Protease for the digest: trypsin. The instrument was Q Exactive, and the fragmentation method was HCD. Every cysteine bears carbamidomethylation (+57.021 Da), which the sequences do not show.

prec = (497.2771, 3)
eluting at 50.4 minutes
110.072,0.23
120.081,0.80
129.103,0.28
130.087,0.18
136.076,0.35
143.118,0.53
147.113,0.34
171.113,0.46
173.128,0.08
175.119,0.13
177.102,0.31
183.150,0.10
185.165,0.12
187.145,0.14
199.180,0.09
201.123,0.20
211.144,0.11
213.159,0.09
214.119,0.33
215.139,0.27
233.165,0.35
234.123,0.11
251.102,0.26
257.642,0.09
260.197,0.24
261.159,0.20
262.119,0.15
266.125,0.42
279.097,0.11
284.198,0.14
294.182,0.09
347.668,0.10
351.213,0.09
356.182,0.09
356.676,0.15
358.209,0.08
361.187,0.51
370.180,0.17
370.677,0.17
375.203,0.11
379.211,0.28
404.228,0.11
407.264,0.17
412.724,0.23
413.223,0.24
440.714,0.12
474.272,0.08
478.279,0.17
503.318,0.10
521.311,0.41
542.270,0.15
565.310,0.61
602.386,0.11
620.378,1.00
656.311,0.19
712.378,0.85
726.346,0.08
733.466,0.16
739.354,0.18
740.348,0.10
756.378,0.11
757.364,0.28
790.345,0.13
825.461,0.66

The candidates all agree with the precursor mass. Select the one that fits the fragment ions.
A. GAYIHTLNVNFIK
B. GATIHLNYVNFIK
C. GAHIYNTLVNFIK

Option C. Matched b and y ions by option: 7 for A, 6 for B and 12 for C.

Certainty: 0.99
Fragment ions: 620.378 (y5) | 120.081 (imm F) | 361.187 (internal VNF) | 266.125 (b3) | 521.311 (y4) | 136.076 (imm Y) | 147.113 (y1) | 129.103 (y1-H2O) | 379.211 (b4) | 757.364 (b7) | 260.197 (y2) | 110.072 (imm H) | 261.159 (y4²⁺) | 656.311 (b6) | 130.087 (y1-NH3) | 739.354 (b7-H2O) | 370.180 (b7-H2O²⁺) | 407.264 (y3) | 370.677 (b7-NH3²⁺) | 733.466 (y6) | 542.270 (b5) | 375.203 (internal NFI) | 740.348 (b7-NH3) | 351.213 (a4) | 474.272 (internal LVNF)